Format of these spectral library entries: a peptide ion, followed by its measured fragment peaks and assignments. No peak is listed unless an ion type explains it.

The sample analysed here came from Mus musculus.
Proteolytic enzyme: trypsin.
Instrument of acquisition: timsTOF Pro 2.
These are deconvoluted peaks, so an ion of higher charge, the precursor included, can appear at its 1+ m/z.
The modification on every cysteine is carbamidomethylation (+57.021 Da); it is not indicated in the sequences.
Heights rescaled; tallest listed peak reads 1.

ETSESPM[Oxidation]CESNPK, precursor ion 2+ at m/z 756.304
358.2074[0.028] y3|429.1653[0.026] b4-18|445.2462[0.028] y4|516.1926[0.073] b5-18|533.2204[0.034] y9^2+|
534.1991[0.068] b5|734.3030[0.027] y6|978.3968[0.134] y8|1065.4415[0.044] y9|1067.3687[0.021] b9|
1263.4996[0.024] y11-18|1281.5032[0.051] y11|1511.5950[1.000] prec
Match confidence: confident, 99%